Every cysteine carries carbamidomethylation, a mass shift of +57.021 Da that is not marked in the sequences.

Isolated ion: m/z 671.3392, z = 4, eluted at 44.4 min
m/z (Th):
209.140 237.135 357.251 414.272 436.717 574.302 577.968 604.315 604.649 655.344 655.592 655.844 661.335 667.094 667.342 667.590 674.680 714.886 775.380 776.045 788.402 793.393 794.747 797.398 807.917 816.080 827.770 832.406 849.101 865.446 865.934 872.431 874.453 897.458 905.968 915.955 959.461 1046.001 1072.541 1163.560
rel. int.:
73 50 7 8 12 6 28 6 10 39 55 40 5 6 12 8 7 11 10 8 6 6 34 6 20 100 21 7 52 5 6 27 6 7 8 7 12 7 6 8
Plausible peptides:
1. HVGGRVM(+15.99)VTDADRSILSPGGSCGPIK (confidence 0.90)
Modified residues: oxidation on M7 | Molecular formula: C111H188N36O37S2 | Monoisotopic mass: 2681.3378 Da | Precursor mass error: -3.7 ppm | Bonds covered: 13 of 25 | Observed mass: 2681.328 Da | Residues the ladder does not order: G3-V8, T9-D10, A11-D12, R13-I15, P24-K26
Ion assignments: y3 at 357.251 | y4 at 414.272 | y5 at 574.302 | y6 at 661.335 | y8 at 775.380 | y9 at 872.431 | y9^2+ at 436.717 | y10 at 959.461 | y11 at 1072.541 | y14^2+ at 714.886 | y16^2+ at 807.917 | y18^2+ at 915.955 | y24^3+ at 816.080 | y25^3+ at 849.101 | b2 at 237.135 | b17^2+ at 905.968 | b17^3+ at 604.315 | b20^3+ at 674.680 | b23^2+ at 1163.560 | b23^3+ at 776.045 | b15-NH3^2+ at 797.398 | b17-NH3^2+ at 897.458 | a2 at 209.140 | p-CH4SO^4+ at 655.344 | b17^3+ 13C at 604.649 | p-CH4SO^4+ 13C at 655.592 | p-CH4SO^4+ 13C2 at 655.844

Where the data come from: Organism of origin: Homo sapiens. Sample details: strain: U2OS; treatment: untreated; time: 0 h; extract: His10-SUMO-2 conjugate purification (denaturing). Proteins were cut into peptides with trypsin. The method of fragmentation was HCD.